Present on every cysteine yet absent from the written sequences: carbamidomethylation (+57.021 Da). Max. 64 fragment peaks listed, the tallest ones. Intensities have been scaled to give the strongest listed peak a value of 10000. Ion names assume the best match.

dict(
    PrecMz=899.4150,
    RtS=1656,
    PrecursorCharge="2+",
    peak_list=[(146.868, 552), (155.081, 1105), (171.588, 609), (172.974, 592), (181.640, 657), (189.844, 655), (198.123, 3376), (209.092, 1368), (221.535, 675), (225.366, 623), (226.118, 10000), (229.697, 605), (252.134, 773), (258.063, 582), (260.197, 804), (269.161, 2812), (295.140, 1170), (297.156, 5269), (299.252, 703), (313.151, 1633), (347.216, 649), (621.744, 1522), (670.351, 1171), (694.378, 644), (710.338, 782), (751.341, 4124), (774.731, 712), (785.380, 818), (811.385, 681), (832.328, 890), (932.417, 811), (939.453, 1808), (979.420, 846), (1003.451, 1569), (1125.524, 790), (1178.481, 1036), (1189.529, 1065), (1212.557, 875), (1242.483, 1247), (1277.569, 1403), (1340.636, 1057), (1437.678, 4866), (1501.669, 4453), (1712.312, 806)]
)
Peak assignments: y2 260.197; y6 670.351; y7 785.380; y8 932.417; y9 1003.451; y10 1189.529; y14 1501.669; y14++ 751.341; b1 155.081; b2 226.118; b3 297.156; y9-CH4SO 939.453; y11-CH4SO 1212.557; y14-CH4SO 1437.678; b2-NH3 209.092; a2 198.123; a3 269.161; int PGAS 313.151
Possible sequences:
1. (+26)-QAAPGASWAM(ox)DSGHEIK (high, 90%)
Modifications: an acetaldehyde adduct on the N-terminus and oxidation on M10
Matched intensity: 69%
Backbone bonds with an ion: 9 of 16
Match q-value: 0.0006
Neutral mass: 1796.815 Da
Order not fixed by the main ion series: P4-S7, S12-E15, I16-K17

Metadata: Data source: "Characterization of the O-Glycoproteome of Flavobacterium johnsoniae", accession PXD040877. The sample was sourced from Flavobacterium johnsoniae UW101. The protease here was trypsin. Recorded on Orbitrap Fusion Lumos.